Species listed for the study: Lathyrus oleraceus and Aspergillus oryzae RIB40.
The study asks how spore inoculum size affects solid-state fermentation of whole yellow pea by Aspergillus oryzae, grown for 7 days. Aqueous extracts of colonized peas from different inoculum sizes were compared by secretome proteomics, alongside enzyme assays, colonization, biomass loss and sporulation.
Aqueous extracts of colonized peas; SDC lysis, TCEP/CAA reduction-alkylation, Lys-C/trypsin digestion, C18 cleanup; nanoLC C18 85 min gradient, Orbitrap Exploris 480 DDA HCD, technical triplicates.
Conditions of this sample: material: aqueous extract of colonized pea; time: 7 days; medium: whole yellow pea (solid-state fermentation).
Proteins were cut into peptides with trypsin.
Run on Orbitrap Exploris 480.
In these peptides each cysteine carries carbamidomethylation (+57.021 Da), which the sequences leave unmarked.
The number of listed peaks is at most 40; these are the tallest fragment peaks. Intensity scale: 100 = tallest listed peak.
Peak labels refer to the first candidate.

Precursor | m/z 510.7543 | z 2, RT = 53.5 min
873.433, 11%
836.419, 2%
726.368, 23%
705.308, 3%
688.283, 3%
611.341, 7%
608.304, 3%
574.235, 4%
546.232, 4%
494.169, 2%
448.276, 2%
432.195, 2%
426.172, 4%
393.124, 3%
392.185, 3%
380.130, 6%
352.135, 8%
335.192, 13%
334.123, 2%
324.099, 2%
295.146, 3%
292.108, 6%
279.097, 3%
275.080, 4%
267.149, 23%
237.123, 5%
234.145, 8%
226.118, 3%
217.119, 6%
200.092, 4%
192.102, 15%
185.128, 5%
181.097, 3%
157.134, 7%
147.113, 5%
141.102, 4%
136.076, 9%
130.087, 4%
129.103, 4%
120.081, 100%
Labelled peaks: y1 +K at 147.11, y2 +S at 234.15, y3 +T at 335.19, y4 +I at 448.28, y5 +Y at 611.34, y6 +D at 726.37, y7 +F at 873.43, b2 +FF at 295.15, y1-H2O at 129.10, y1-NH3 at 130.09, y2-NH3 at 217.12, a2 at 267.15, internal DY at 279.10, internal DYI at 392.19, F immonium at 120.08, Y immonium at 136.08
Possible identities:
1. FFDYITSK (prob. 0.99)
Modified residues: none
Theoretical neutral mass: 1019.4964 Da
Precursor mass error: -2.3 ppm
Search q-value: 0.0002
Protein match: DNA, SC026 (AO090026000102, Q2UFR8)
Observed mass: 1019.494 Da